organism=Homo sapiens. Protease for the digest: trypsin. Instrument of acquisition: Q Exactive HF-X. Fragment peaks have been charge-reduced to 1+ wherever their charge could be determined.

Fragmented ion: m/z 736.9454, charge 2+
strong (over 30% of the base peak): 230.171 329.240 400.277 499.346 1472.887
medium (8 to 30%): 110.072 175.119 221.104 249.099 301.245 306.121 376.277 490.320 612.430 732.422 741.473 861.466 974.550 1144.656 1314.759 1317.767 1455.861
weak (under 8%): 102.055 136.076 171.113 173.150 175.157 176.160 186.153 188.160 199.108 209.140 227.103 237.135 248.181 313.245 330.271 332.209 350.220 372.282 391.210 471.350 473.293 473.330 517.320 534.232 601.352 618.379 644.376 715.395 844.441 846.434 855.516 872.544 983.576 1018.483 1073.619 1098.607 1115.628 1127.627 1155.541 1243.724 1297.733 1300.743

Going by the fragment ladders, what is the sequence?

Neutral precursor mass: 1471.876 Da, from m/z 736.9454 at charge 2+.

Reading the y ions from the C-terminus, with water plus a proton (19.018) as the start:
y1 376.277: +357.259 = K(+229.16)
y2 490.320: +114.043 = N
y3 618.379: +128.059 = Q
y4 732.422: +114.043 = N
y5 861.466: +129.044 = E
y6 974.550: +113.084 = L/I
y7 1073.619: +99.069 = V
y8 1144.656: +71.037 = A
Difference between MH+ and the last y ion: 328.23 = V with the terminal +229.16

The b series goes from the N-terminus, and its starting value is a proton (1.007):
b1 329.240: +328.233 = V with the terminal +229.16
b2 400.277: +71.037 = A
b3 499.346: +99.069 = V
b4 612.430: +113.084 = L/I
b5 741.473: +129.043 = E
b6 855.516: +114.043 = N
b7 983.576: +128.060 = Q
End of the b ladder to MH+ - H2O: 471.30 = a gap, perhaps K(+229.16) + N

Sequence matched: [TMT6plex]-VAVLENQNK[TMT6plex] (theoretical mass 1471.876 Da). The steps do not tell L from I, so the letters chosen there are not shown by the ladders.

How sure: 99%
Ions assigned: 230.17 = tag ion; 1472.89 = precursor; 400.28 = b2; 329.24 = b1; 499.35 = b3; 301.25 = a1; 1144.66 = y8; 376.28 = y1; 732.42 = y4; 612.43 = b4; 974.55 = y6; 490.32 = y2; 741.47 = b5; 861.47 = y5; 1073.62 = y7; 618.38 = y3; 471.35 = a3; 855.52 = b6; 372.28 = a2; 983.58 = b7; 171.11 = int(AV); 1127.63 = y8-NH3; 473.29 = y2-NH3; 601.35 = y3-NH3; 102.06 = immonium E; 715.40 = y4-NH3; 844.44 = y5-NH3